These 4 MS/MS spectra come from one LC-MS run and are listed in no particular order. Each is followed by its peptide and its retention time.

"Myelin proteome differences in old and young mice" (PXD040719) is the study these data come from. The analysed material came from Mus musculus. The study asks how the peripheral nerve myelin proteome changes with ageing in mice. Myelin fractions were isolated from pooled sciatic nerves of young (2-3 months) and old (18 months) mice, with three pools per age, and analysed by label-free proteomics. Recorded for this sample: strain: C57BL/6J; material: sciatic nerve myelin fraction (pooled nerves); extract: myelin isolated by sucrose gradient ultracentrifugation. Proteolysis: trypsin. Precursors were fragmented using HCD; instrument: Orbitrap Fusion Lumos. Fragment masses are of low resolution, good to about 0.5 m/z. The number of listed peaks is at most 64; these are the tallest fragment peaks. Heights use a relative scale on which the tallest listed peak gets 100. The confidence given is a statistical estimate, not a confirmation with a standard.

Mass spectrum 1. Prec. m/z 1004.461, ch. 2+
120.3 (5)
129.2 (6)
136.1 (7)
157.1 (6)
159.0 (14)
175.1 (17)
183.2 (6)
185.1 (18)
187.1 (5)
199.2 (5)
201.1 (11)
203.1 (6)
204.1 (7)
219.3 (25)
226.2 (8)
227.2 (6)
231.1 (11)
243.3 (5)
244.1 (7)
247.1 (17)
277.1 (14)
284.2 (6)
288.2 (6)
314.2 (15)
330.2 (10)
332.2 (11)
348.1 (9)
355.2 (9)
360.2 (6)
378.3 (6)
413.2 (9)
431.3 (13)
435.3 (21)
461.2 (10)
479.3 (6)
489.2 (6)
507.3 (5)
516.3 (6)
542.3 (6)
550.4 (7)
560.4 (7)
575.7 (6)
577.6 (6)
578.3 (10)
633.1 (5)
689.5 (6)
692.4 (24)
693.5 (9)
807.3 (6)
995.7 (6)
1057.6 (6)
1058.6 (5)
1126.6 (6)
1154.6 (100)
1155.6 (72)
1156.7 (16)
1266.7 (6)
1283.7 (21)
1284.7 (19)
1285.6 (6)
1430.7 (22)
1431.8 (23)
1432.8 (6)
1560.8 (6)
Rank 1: FVTTEFEPCFDAADFIR, high, 99%
Fragment matches:
y_1-H2O 157.1
y_1 175.1
a_2 219.3
b_2 247.1
y_2 288.2
b_3-H2O 330.2
b_3 348.1
b_4-H2O 431.3
y_3 435.3
b_5-H2O 560.4
b_5 578.3
y_6 692.4
y_6 isotope 693.5
y_7 807.3
precursor-H2O(2+) 995.7
y_9 1057.6
y_9 isotope 1058.6
y_10 1154.6
y_10 isotope 1155.6
y_11-NH3 1266.7
y_11 1283.7
y_11 isotope 1284.7
y_12 1430.7
y_12 isotope 1431.8
Elution time: 42.7 minutes

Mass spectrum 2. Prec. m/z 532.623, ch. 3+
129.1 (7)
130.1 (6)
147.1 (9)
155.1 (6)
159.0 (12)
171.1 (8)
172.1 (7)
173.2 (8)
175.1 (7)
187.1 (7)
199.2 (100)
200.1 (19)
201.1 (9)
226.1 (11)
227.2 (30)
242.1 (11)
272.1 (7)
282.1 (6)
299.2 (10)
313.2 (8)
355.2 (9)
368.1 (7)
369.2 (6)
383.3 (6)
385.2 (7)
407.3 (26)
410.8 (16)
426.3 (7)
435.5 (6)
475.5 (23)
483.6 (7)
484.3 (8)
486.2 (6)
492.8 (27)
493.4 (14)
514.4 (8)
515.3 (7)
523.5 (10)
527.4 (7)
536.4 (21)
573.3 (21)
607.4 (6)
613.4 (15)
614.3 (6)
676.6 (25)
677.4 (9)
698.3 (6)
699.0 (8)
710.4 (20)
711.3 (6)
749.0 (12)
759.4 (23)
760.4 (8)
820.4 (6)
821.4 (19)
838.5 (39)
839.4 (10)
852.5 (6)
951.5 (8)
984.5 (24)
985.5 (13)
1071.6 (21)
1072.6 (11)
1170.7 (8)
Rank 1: IIQAVSPQWSTHTK, high, 99%
Fragment matches:
y_1-H2O 129.1
y_1 147.1
immonium W 159.0
a_2 199.2
b_2 227.2
b_3 355.2
y_3 385.2
b_4 426.3
y_4 486.2
y_8(2+) 492.8
y_9(2+) 536.4
y_5 573.3
y_6 759.4
y_6 isotope 760.4
y_8 984.5
y_8 isotope 985.5
y_9 1071.6
y_9 isotope 1072.6
y_10 1170.7
Elution time: 25.3 minutes

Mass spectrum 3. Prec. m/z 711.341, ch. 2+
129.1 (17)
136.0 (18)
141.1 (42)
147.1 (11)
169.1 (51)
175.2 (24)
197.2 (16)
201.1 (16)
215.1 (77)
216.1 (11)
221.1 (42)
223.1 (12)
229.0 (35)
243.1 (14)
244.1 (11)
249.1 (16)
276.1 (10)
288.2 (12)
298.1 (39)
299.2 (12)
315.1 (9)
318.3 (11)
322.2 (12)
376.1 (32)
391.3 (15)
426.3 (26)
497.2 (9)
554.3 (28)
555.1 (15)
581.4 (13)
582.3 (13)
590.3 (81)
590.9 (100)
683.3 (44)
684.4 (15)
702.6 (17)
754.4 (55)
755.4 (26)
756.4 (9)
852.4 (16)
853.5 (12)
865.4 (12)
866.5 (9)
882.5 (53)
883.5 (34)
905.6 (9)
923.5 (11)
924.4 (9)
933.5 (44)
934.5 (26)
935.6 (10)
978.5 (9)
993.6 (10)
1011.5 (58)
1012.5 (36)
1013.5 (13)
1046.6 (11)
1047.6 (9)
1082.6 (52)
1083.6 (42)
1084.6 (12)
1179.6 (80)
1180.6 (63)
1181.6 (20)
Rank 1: ELPAEQAEYCIR, high, 99%
Fragment matches:
immonium Y 136.0
y_1 175.2
a_2 215.1
b_2 243.1
y_2 288.2
b_3-H2O 322.2
y_3 391.3
y_4 554.3
y_10(2+) 590.3
y_5 683.3
y_5 isotope 684.4
precursor-H2O(2+) 702.6
y_6 754.4
y_6 isotope 755.4
y_7-NH3 865.4
y_7 882.5
y_7 isotope 883.5
y_8 1011.5
y_8 isotope 1012.5
y_9 1082.6
y_9 isotope 1083.6
y_10 1179.6
y_10 isotope 1180.6
Elution time: 28.6 minutes

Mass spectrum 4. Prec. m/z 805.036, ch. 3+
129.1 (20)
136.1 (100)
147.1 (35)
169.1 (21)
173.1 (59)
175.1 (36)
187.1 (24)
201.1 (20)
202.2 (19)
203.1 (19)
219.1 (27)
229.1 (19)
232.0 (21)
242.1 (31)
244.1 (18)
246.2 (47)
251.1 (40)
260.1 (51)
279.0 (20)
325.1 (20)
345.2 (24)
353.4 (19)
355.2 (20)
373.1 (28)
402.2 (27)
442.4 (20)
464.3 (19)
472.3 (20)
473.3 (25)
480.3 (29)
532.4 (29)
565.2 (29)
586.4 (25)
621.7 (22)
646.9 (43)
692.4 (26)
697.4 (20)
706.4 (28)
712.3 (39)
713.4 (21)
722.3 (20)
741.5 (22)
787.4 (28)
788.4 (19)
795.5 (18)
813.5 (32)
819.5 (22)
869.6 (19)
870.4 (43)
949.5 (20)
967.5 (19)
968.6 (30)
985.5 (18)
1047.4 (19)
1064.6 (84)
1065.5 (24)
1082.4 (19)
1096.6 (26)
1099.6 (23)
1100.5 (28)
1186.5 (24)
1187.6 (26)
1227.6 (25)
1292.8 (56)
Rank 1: DGSIVIHNLDYSDNGTFTCDVK, high, 99%
Fragment matches:
y_1-H2O 129.1
immonium Y 136.1
y_1 147.1
b_2 173.1
a_3 232.0
b_3-H2O 242.1
y_2 246.2
b_3 260.1
a_4 345.2
b_4-H2O 355.2
b_4 373.1
y_4 464.3
b_5 472.3
y_5 565.2
b_13-H2O(2+) 706.4
y_6 712.3
y_6 isotope 713.4
b_7 722.3
y_7 813.5
b_8-NH3 819.5
y_8 870.4
b_9 949.5
b_10 1064.6
b_10 isotope 1065.5
y_10-NH3 1082.4
y_10 1099.6
y_11 1186.5
b_11 1227.6
Elution time: 34.7 minutes